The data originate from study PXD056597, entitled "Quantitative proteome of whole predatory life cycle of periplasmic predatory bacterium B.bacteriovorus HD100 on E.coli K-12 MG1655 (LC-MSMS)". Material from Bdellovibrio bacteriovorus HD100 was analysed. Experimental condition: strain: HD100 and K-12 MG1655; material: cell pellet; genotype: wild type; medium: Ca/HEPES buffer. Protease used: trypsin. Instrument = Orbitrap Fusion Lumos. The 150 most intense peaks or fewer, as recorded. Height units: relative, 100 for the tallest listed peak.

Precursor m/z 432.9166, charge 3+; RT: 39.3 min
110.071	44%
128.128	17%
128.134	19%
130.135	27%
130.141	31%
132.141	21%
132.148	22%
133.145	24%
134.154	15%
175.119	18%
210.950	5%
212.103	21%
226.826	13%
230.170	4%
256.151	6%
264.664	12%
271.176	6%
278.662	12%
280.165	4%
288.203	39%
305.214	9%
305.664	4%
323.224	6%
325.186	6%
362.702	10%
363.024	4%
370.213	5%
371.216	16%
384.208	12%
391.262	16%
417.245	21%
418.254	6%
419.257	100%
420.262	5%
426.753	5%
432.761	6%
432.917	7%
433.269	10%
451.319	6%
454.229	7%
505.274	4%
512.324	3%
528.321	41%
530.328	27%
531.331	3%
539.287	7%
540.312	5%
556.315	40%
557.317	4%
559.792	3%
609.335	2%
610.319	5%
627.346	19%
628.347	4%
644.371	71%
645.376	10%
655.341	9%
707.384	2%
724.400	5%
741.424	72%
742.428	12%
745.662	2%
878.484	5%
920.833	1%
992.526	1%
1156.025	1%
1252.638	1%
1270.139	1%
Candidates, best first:
  (+304.21)-NHPNIEIR, 99%
Mods: a TMTpro tag on the N-terminus; Calculated monoisotopic mass: 1295.7271 Da; Mass error: +0.7 ppm; Matched intensity: 87%; Cleavages seen: 7 of 7; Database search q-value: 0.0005; Organism: Bdellovibrio bacteriovorus; Measured neutral mass: 1295.728 Da
Assigned peaks: immonium H = 110.071, reporter ion = 128.128, reporter ion = 128.134, reporter ion = 130.135, reporter ion = 130.141, reporter ion = 132.141, reporter ion = 132.148, reporter ion = 133.145, reporter ion = 134.154, y1 = 175.119, internal-PN = 212.103, y2-NH3 = 271.176, b2(2+) = 278.662, y2 = 288.203, cleaved tag = 305.214, internal-PNI = 325.186, y6-NH3(2+) = 362.702, y6(2+) = 371.216, b4(2+) = 384.208, a1 = 391.262, y3 = 417.245, b1 = 419.257, b1+i = 420.262, prec(3+) = 432.917, internal-PNIE = 454.229, b6(2+) = 505.274, a2 = 528.321, y4 = 530.328, y4+i = 531.331, b2-NH3 = 539.287, b2 = 556.315, b2+i = 557.317, y5-NH3 = 627.346, y5-NH3+i = 628.347, y5 = 644.371, y5+i = 645.376, y6-NH3 = 724.400, y6 = 741.424, y6+i = 742.428, y7 = 878.484